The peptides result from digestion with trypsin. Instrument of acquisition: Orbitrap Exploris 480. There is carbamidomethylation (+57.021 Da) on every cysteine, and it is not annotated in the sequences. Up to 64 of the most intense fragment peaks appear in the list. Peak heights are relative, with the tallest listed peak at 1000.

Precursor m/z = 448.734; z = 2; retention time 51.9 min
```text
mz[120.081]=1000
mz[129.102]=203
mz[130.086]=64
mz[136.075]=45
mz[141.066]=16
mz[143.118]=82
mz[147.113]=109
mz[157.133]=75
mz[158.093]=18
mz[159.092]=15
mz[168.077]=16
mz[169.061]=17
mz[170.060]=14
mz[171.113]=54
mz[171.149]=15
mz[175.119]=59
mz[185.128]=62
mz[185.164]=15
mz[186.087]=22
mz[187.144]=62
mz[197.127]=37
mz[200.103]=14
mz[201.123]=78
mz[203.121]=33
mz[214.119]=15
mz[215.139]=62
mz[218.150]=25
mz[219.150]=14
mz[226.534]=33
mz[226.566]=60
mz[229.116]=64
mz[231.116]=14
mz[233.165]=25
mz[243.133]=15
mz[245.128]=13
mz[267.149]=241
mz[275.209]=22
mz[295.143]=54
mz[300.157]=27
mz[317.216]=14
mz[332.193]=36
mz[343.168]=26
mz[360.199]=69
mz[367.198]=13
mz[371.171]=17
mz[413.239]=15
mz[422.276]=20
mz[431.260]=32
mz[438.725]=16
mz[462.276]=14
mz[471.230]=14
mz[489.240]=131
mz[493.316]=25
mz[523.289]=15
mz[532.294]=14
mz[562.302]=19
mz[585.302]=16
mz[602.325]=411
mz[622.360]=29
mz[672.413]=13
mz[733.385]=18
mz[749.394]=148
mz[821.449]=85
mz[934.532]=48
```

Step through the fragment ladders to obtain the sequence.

With m/z 448.734 and charge 2+, the precursor has a neutral mass of 895.453 Da.

Take water plus a proton (19.018) as the start and read the y series from the C-terminus:
y1 175.119: +156.101 = R
y3 360.199: +185.080 = maybe A + N, or G + Q; order not shown
y4 489.240: +129.041 = E
y5 602.325: +113.085 = L/I
y6 749.394: +147.069 = F
Remaining mass between the last y ion and MH+: 147.07 = F

Result: FFLE(185.080 Da)R, incomplete where a mass is shown. Mass does not tell L from I, so L stands for either.

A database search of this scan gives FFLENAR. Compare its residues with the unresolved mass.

NA accounts for the 185.080 gap (calc. 185.080).
The whole peptide comes to 895.455 Da, against 895.453 measured.

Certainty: almost certain, 99%
Peak assignments:
y1+ 175.12
y3+ 360.20
y4+ 489.24
y5+ 602.33
y6+ 749.39
b2+ 295.14
y1-NH3+ 158.09
y3-NH3+ 343.17
y4-H2O+ 471.23
y5-NH3+ 585.30
a2+ 267.15
NA internal 186.09
LE-CO internal 215.14
LE internal 243.13
imm. F 120.08
Probably co-isolated: IAVEIAQEAFKK (3+, m/z 449.59): y1+ 147.11, b2+ 185.13, y2+ 275.21, b4+ 413.24, y3+ 422.28, y4+ 493.32, y7+ 821.45, y8+ 934.53